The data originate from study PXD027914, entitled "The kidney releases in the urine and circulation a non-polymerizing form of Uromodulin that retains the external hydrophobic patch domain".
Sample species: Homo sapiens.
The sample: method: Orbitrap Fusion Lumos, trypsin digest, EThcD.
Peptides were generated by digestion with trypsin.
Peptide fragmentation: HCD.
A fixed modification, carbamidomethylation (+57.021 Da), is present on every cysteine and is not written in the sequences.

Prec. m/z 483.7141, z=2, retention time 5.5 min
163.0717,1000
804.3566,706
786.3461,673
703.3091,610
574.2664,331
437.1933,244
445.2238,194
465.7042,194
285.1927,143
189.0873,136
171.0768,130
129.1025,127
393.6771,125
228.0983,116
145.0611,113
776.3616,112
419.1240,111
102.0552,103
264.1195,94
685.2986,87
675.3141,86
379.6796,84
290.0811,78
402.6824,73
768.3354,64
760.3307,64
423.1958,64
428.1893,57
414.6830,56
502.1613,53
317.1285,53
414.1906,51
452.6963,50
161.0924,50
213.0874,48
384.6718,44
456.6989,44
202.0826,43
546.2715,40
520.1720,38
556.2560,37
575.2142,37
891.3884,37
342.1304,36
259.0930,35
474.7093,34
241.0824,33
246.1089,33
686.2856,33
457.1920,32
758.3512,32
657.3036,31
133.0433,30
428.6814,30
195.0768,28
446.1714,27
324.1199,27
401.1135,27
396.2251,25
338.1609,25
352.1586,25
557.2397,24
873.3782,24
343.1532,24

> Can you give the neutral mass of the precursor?
It is 965.414 Da, since (m/z − 1.00728) × 2 gives that value.

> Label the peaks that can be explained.
y2	163.0717
y3	264.1195
b3	285.1927
b4	445.2238
b5	574.2664
b6	703.3091
b6²⁺	352.1586
b7	804.3566
b7²⁺	402.6824
b8	891.3884
y2-H2O	145.0611
y3-H2O	246.1089
b5-H2O	556.2560
b5-NH3	557.2397
b6-H2O	685.2986
b6-NH3	686.2856
b6-H2O²⁺	343.1532
b7-H2O	786.3461
b7-H2O²⁺	393.6771
b8-H2O	873.3782
b8-H2O²⁺	437.1933
a5	546.2715
a6	675.3141
a7	776.3616
parent-H2O²⁺	474.7093
internal TS-CO	161.0924
internal TS-H2O	171.0768
internal TS	189.0873
internal EE-H2O	241.0824
internal EE	259.0930
internal CE	290.0811
internal GVC	317.1285
internal CEE-H2O	401.1135
internal CEE	419.1240
internal GVCE	446.1714
internal CEET	520.1720
immonium E	102.0552
immonium C(cam)	133.0433

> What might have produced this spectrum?
KGVCEETSG
Assignment confidence: confident, 99%

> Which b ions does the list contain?
b3, b4, b5, b6, b7 and b8.

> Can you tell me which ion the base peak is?
That's y2 at m/z 163.0717, in other words the last 2 residues (SG), charge 1+.

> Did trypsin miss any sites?
1 missed, following K1.